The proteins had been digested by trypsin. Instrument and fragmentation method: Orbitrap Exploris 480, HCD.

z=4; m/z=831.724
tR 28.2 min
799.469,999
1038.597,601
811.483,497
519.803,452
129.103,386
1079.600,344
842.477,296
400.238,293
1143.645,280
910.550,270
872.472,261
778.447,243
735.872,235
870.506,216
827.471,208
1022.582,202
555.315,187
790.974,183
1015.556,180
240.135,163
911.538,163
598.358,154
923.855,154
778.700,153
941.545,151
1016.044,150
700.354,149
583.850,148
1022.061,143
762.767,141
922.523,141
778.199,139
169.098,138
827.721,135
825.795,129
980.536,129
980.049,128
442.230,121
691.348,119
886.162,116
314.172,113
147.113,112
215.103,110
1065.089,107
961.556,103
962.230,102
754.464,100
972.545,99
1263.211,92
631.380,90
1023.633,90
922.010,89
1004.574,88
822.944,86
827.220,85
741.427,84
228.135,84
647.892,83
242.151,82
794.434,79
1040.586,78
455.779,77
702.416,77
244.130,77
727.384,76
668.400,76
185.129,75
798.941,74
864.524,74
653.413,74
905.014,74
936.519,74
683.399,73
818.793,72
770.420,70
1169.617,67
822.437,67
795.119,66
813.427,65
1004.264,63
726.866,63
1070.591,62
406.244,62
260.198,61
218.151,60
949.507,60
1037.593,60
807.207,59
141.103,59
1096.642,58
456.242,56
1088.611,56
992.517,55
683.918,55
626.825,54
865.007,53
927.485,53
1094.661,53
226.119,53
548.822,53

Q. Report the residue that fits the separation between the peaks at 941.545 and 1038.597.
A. Between the peaks lies a gap of 97.052, matching proline (P), for which the residue mass is 97.053.

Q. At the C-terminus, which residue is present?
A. Residue: lysine (K).

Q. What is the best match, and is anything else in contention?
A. VDVQLLKDGKVVASKFDTVDKPAAPAAATQLK
P(correct): 0.99

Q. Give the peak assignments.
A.
129.10  y1-H2O
141.10  int PA-CO
147.11  y1
169.10  int PA
215.10  b2
228.14  int VQ
240.14  int PAA
242.15  int QL
244.13  int KD
260.20  y2
314.17  b3
400.24  y8(2+)
442.23  b4
519.80  y11(2+)
548.82  b10(2+)
555.32  b5
583.85  y12(2+)
598.36  b11(2+)
631.38  y6
647.89  b12(2+)
668.40  b6
702.42  y7
741.43  y15(2+)
762.77  b21(3+)
778.20  y30(4+)
778.45  y30(4+) iso1
778.70  y30(4+) iso2
790.97  b15(2+)
795.12  b22(3+)
798.94  y16(2+)
799.47  y8
818.79  b23(3+)
827.22  parent-H2O(4+)
827.47  parent-NH3(4+)
827.72  parent-NH3(4+) iso1
842.48  b24(3+)
870.51  y9
872.47  y17(2+)
886.16  y26(3+)
923.86  y27(3+)
936.52  y18(2+)
941.55  y10
961.56  y28(3+)
972.55  b18(2+)
1015.56  y20(2+)
1038.60  y11
1065.09  y21(2+)
1070.59  b20-H2O(2+)
1079.60  b20(2+)
1096.64  b10
1143.65  b21(2+)
1263.21  b24(2+)
Likely interfering peptide: LAEDQKLELETEALVGTGKIHAK, 3+, precursor 831.79. Ions: b2 185.13, y2 218.15, y6 653.41, y7 754.46, y8 811.48, y9 910.55, b8 927.49, y10 1023.63, b10 1169.62